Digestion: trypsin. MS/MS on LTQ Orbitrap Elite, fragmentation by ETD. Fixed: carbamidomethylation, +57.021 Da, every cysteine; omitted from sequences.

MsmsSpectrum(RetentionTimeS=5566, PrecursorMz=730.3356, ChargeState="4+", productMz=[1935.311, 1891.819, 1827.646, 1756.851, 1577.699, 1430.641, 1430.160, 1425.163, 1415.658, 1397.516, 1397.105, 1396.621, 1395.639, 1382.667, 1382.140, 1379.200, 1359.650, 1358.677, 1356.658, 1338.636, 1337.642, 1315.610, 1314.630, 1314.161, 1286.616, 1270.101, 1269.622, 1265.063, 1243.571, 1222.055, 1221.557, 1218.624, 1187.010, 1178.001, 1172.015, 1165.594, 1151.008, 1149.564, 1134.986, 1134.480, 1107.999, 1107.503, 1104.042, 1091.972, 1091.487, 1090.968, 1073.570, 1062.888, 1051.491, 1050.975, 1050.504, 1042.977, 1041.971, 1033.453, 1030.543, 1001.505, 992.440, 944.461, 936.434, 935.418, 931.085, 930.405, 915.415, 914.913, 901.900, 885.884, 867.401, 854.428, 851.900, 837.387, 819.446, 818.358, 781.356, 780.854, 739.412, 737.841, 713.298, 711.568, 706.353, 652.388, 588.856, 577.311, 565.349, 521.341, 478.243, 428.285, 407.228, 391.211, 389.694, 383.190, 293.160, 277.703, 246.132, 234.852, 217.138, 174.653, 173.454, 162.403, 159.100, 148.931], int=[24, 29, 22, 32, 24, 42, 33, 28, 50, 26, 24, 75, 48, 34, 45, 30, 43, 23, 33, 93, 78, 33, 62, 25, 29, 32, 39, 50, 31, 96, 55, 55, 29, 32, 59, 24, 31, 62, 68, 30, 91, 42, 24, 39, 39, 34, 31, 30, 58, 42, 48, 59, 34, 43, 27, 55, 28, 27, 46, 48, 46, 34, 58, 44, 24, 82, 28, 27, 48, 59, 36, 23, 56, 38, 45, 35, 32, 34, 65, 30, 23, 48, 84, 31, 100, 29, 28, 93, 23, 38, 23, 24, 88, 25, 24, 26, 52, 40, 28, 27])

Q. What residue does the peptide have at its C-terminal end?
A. K, lysine.

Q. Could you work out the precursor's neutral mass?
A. 2917.313 Da, from (m/z − 1.00728) × 4.

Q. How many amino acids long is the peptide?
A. Residue count: 25.

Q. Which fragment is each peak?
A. 478.24 z4, 1222.06 c21²⁺ isotope, 391.21 z3, 1108.00 c19²⁺ isotope, 565.35 c5, 885.88 c15²⁺, 1134.99 z19²⁺ isotope, 706.35 z6, 1149.56 z10, 837.39 z7, 1172.02 c20²⁺, 781.36 z13²⁺ isotope, 1001.51 c9, 1221.56 c21²⁺, 1265.06 c22²⁺, 935.42 c16²⁺, 1050.50 z9, 577.31 z5, 739.41 c7, 1033.45 z17²⁺, 1359.65 c12, 1107.50 c19²⁺, 780.85 z13²⁺, 930.41 c24³⁺, 1041.97 c18²⁺, 1090.97 z18²⁺, 1178.00 z20²⁺, 1134.48 z19²⁺, 652.39 c6, 428.29 c4, 1286.62 z11, 407.23 y3, 992.44 c17²⁺, 854.43 c8, 1165.59 y10

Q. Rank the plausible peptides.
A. ISPLHSSDFCPTNCHVNVMEVSYPK
Match probability: 99%

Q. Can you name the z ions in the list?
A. z3, z4, z5, z6, z7, z9, z10, z11, z13, z17, z18, z19 and z20.